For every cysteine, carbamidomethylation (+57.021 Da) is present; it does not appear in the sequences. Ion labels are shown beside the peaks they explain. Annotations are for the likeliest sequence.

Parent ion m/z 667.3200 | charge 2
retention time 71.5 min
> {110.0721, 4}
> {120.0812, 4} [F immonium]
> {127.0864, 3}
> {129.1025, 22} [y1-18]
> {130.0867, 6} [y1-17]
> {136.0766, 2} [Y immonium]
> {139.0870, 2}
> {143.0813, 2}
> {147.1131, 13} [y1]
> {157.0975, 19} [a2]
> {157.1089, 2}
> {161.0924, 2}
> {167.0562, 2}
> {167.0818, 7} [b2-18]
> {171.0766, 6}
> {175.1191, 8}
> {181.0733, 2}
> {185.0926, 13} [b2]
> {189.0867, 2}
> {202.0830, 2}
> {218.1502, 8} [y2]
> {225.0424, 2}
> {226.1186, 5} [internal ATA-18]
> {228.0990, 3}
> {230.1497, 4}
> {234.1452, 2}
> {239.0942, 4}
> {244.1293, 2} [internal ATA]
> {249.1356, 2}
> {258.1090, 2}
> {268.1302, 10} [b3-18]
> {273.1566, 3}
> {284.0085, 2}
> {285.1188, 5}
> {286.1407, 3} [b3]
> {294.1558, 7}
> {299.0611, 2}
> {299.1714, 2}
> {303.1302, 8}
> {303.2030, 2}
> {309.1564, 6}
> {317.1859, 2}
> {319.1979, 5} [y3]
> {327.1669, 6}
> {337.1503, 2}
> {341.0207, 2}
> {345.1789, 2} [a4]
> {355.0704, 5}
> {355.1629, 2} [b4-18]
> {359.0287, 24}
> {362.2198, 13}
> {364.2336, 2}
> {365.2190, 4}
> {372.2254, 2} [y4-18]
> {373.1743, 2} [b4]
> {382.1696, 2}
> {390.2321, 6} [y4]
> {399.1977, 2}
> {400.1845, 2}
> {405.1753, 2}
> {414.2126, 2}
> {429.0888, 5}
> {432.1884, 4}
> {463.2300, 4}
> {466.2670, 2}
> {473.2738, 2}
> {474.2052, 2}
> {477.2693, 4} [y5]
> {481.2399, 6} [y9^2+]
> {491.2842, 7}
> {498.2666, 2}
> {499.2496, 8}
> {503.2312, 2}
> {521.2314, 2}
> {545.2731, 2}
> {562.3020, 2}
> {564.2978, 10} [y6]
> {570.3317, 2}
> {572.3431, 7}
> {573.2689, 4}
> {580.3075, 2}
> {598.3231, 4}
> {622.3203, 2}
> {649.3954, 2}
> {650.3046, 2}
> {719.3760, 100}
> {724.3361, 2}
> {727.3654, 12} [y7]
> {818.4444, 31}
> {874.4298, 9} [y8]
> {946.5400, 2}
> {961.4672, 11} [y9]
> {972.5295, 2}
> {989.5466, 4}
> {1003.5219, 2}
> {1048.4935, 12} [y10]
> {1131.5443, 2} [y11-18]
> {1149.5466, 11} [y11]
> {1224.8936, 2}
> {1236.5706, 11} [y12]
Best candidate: PSTSSFYSSATAK - 0.99
Modified residues: none; Chemical formula: C58H88N14O22; Error: +4.3 ppm; Explained intensity: 37%; Protein match: E3 ubiquitin-protein ligase HUWE1 (HUWE1, Q7Z6Z7); Residues: 2191-2203; Order not shown by the fragments: none

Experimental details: Species of origin: Homo sapiens. Fragmentation was done with HCD.